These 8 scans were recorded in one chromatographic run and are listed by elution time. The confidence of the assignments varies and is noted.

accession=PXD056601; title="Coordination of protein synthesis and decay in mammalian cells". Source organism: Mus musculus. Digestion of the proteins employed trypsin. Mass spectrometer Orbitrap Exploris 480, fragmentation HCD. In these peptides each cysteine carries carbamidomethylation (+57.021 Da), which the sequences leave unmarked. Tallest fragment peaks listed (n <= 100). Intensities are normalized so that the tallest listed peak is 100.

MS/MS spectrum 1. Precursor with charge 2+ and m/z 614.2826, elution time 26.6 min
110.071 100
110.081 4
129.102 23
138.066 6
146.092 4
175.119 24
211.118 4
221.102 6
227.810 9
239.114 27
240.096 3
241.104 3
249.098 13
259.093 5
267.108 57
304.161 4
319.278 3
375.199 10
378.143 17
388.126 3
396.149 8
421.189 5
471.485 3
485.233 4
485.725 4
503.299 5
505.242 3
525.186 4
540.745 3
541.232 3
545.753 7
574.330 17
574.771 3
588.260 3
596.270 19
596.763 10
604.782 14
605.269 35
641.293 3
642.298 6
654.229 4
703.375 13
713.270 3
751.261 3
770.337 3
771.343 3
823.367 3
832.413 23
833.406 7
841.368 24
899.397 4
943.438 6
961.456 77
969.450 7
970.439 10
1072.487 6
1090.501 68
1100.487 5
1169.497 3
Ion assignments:
ion	m/z
y1 +R	175.119
y2 +E	304.161
y3 +A	375.199
y5 +AK	574.330
y6 +E	703.375
y7 +E	832.413
y8 +E	961.456
y9 +E	1090.501
y9^2+	545.753
b2 +HE	267.108
b3 +E	396.149
b5 +EE	654.229
y8-18	943.438
y9-18	1072.487
b2-18	249.098
b3-18	378.143
a2	239.114
EE internal	259.093
imm. H	110.071
Top candidate: HEEEEAKAER, 99%

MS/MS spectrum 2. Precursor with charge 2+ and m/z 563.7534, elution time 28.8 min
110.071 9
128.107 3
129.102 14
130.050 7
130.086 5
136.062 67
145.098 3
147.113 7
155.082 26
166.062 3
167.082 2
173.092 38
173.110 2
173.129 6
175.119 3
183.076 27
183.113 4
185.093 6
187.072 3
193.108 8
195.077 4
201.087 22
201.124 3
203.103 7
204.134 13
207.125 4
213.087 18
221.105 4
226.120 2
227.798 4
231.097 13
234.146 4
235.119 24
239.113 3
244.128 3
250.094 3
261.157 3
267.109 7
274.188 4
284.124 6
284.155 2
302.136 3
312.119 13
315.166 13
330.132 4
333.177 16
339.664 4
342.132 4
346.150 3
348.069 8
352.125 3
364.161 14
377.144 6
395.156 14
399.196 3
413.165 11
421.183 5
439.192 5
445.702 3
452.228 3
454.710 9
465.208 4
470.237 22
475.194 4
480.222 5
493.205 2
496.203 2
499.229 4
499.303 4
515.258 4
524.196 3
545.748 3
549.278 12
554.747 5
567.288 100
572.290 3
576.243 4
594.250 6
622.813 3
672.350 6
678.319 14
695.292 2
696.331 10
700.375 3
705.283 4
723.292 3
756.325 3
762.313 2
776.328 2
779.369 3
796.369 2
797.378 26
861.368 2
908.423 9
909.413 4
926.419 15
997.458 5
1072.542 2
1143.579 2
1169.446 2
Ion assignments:
ion	m/z
y1 +K	147.113
y2 +G	204.134
y3 +E	333.177
y4 +H	470.237
y5 +P	567.288
y6 +E	696.331
y7 +T	797.378
y7^2+	399.196
y8 +E	926.419
y9 +A	997.458
y9^2+	499.229
b2 +EA	201.087
b3 +E	330.132
y1-18	129.102
y1-17	130.086
y3-18	315.166
y4-18	452.228
y5-18	549.278
y6-18	678.319
y6-18^2+	339.664
y7-18	779.369
y8-18^2+	454.710
b2-18	183.076
b3-18	312.119
b4-18	413.165
b7-18	776.328
a2	173.092
a3	302.136
parent-18^2+	554.747
EG internal	187.072
ET-28 internal	203.103
PH-28 internal	207.125
ET-18 internal	213.087
ET internal	231.097
PH internal	235.119
HE-28 internal	239.113
HE internal	267.109
EPH-18 internal	346.150
EPH internal	364.161
PHEG internal	421.183
TEPH internal	465.208
EPHE internal	493.205
imm. H	110.071
Top candidate: EAETEPHEGK, 99%

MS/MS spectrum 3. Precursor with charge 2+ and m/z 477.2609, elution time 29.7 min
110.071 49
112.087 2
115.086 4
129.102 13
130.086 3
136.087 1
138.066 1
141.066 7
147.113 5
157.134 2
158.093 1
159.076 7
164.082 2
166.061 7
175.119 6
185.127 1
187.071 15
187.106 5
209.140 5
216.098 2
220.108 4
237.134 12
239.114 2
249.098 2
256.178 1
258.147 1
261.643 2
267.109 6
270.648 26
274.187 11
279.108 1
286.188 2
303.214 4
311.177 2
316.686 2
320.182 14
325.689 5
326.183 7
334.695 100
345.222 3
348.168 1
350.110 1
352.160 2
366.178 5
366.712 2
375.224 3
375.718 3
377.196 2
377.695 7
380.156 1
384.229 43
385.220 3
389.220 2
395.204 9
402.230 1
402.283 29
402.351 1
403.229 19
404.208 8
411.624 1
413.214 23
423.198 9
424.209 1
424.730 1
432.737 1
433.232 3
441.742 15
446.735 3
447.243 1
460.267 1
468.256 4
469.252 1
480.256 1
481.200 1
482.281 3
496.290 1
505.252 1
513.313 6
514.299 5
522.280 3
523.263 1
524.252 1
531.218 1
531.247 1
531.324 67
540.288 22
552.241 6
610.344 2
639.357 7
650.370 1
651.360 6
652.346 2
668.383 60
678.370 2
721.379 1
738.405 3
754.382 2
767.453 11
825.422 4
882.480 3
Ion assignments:
ion	m/z
y1 +R	175.119
y2 +K	303.214
y3 +V	402.283
y4 +E	531.324
y6 +M(+15.99)F	825.422
y6^2+	413.214
b3 +KM(+15.99)F	423.198
b4 +E	552.241
y1-17	158.093
y2-17	286.188
y4-18	513.313
y4-17	514.299
y6-18^2+	404.208
a3	395.204
a4	524.252
parent-18^2+	468.256
imm. R-17	112.087
Top candidate: KM(+15.99)FEVKR, 90%

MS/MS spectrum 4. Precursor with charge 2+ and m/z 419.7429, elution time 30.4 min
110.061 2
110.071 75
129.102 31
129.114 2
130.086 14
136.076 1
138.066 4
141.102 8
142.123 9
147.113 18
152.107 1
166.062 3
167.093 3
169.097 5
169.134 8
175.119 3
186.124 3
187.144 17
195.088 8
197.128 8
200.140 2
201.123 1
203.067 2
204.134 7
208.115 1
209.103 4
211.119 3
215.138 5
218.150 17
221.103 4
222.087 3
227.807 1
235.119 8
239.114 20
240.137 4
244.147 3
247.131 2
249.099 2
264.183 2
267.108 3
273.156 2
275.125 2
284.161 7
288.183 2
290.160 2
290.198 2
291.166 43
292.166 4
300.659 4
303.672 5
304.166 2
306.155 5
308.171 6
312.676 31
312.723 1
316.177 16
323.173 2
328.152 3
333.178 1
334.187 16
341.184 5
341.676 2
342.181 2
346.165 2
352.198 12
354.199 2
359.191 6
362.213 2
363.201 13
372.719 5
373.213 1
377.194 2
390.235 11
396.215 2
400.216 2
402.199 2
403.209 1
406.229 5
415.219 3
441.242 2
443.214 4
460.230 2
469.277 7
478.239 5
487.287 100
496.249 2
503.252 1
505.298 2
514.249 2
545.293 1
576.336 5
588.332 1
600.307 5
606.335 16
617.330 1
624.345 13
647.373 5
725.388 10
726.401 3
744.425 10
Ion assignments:
ion	m/z
y1 +K	147.113
y2 +G	204.134
y3 +S	291.166
y4 +V	390.235
y5 +P	487.287
y5^2+	244.147
y6 +H	624.345
y6^2+	312.676
y7 +T	725.388
y7^2+	363.201
b2 +IT	215.138
b3 +H	352.198
y1-18	129.102
y1-17	130.086
y2-18	186.124
y3-18	273.156
y5-18	469.277
y6-18	606.335
y6-18^2+	303.672
y6-17^2+	304.166
y7-18^2+	354.199
b2-18	197.128
b3-18	334.187
a2	187.144
TH-28 internal	211.119
TH-18 internal	221.103
HP internal	235.119
TH internal	239.114
PVS internal	284.161
PVSG internal	341.184
imm. H	110.071
Top candidate: ITHPVSGK, 99%
Likely co-fragmented peptide: APAHHPAAVSTAK (3+, m/z 419.89): b2 169.097, y2 218.150, b4 377.194, y4 406.229, y5 505.298, b5 514.249, y6 576.336, y7 647.373, y8 744.425

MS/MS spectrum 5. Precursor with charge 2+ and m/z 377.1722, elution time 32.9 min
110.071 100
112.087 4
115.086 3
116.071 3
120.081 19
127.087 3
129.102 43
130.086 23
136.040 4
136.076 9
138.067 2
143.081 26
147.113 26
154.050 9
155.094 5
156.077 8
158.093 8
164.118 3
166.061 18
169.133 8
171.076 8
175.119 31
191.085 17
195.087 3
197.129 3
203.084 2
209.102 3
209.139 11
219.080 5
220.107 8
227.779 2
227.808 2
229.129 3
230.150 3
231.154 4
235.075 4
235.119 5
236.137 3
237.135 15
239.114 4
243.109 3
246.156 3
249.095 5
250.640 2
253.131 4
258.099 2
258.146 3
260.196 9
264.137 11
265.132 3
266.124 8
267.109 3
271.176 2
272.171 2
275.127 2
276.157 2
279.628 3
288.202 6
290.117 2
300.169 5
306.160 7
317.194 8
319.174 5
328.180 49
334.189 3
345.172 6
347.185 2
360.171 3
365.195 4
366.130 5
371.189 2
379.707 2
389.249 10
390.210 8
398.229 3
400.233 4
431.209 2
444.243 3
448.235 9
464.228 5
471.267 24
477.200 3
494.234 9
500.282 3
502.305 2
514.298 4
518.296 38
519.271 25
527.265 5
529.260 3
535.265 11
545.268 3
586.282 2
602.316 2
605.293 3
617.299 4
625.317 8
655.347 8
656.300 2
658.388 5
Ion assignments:
ion	m/z
y1 +R	175.119
y2 +A	246.156
y3 +A	317.194
y4 +M(+15.99)	464.228
y5 +A	535.265
b2 +SM	219.080
b3 +A	290.117
y1-17	158.093
y2-17	229.129
y3-17	300.169
y4-64	400.233
y5-64	471.267
a2	191.085
parent-64^2+	345.172
imm. R-17	112.087
Top candidate: SMAM(+15.99)AAR, 45%; alternatively SM(+15.99)AMAAR, 40%
Too few site-determining ions to place the modification firmly.

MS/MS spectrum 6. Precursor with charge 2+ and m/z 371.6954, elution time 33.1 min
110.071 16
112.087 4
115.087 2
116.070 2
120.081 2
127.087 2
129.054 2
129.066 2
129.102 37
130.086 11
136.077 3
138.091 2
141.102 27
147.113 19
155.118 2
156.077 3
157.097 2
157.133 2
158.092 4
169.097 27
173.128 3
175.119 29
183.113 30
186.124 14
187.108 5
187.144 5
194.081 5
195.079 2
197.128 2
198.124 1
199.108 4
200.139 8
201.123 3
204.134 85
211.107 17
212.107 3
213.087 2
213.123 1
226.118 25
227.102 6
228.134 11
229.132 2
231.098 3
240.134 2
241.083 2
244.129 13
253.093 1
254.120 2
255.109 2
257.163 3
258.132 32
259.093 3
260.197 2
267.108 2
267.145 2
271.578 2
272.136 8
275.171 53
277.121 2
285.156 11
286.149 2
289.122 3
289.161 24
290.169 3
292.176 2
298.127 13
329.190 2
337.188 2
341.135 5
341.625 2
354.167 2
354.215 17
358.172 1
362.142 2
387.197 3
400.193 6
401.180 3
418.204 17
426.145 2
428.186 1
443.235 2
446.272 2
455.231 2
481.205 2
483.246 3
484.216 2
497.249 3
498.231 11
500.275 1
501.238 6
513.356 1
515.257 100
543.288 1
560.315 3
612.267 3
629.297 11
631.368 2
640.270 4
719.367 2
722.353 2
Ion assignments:
ion	m/z
y1 +R	175.119
y3 +PG	329.190
y5 +GE	515.257
y5^2+	258.132
b2 +GV	157.097
b3 +A	228.134
b4 +G	285.156
y1-17	158.092
y5-18	497.249
y5-17	498.231
b4-18	267.145
a2	129.102
a3	200.139
imm. R-17	112.087
Top candidate: GVAGEPGR, 70%

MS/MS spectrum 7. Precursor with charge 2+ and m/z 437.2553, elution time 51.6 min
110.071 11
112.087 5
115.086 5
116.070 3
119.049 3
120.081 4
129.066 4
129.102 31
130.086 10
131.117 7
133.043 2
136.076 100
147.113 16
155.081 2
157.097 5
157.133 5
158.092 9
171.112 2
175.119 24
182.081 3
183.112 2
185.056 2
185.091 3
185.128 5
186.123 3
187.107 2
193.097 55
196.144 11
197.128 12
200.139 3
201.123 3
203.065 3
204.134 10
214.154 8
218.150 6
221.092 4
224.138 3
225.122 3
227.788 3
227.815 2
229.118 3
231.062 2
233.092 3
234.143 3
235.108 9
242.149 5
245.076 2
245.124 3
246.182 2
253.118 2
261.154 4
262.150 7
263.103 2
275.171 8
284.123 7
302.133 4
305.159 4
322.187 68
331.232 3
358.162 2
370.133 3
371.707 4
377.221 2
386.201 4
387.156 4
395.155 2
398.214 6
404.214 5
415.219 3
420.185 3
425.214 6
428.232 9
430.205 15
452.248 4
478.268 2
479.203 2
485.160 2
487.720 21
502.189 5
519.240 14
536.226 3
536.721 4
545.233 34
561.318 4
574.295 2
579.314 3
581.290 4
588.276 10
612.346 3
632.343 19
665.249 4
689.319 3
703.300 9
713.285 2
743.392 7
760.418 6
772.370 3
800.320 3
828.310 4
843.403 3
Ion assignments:
ion	m/z
y1 +K	147.113
y2 +A	218.150
y3 +I	331.232
y5 +TE	561.318
y7 +QA	760.418
b2 +IQ	242.149
y1-18	129.102
y1-17	130.086
y2-18	200.139
y2-17	201.123
y7-17	743.392
y7-18^2+	371.707
b2-18	224.138
b2-17	225.122
a2	214.154
Top candidate: IQATEIAK, 90%

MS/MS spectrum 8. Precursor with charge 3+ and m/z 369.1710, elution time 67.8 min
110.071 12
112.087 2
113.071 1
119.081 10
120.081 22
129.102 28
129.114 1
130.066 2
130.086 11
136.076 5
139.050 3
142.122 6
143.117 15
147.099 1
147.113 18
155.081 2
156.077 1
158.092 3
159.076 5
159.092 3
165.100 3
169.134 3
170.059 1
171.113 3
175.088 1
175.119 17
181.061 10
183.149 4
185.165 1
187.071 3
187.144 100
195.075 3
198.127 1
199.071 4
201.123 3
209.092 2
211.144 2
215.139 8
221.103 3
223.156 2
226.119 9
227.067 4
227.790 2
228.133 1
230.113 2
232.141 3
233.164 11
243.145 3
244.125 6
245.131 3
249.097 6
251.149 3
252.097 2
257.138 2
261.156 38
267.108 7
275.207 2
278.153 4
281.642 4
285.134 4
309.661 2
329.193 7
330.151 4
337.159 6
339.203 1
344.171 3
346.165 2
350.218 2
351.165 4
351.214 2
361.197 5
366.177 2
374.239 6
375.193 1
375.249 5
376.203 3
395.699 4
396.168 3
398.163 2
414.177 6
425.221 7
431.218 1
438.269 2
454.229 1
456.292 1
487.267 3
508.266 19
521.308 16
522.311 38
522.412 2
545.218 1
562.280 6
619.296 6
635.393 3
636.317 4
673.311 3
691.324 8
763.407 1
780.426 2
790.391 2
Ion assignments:
ion	m/z
y1 +K	147.113
y2 +M	278.153
y3 +F	425.221
y4 +H	562.280
y4^2+	281.642
y5 +E	691.324
y5^2+	346.165
y6 +V	790.391
y6^2+	395.699
y7^2+ +A	431.218
y1-18	129.102
y1-17	130.086
y5-18	673.311
y5-18^2+	337.159
b2-18	227.067
imm. H	110.071
imm. F	120.081
Top candidate: EDAVEHFMK, 99%